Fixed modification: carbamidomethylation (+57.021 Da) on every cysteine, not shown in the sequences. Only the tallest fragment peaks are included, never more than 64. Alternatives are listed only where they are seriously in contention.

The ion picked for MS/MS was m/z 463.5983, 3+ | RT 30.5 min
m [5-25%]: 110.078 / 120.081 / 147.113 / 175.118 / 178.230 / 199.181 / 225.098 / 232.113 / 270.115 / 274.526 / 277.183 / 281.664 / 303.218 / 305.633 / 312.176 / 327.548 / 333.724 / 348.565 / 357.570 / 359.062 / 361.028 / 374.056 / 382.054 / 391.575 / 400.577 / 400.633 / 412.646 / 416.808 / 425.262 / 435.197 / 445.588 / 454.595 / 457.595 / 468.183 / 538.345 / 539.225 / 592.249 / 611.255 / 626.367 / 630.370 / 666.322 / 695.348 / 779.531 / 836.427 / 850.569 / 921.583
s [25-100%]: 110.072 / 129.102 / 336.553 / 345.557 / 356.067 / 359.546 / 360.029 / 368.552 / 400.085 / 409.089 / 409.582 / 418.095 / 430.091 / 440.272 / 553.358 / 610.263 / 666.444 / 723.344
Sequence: HSNEAALILHRK
How sure: confident, 99%
Other candidates: nothing close
PTMs: none
Matched intensity: 39%
Cleavages seen: 10 of 11
Measured neutral mass: 1387.773 Da
Annotated peaks: y1 at 147.11, y2 at 303.22, y3 at 440.27, y4 at 553.36, y4++ at 277.18, y5 at 666.44, y5++ at 333.72, y6 at 779.53, y7 at 850.57, y8 at 921.58, y11++ at 626.37, b2 at 225.10, b4 at 468.18, b5 at 539.23, b5++ at 270.12, b6 at 610.26, b6++ at 305.63, b7 at 723.34, b8 at 836.43, y1-H2O at 129.10, b6-H2O at 592.25, a7 at 695.35, precursor-H2O+++ at 457.60, Imm-H at 110.07

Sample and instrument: The protease used was trypsin. Instrument and fragmentation method: Orbitrap Fusion Lumos, HCD.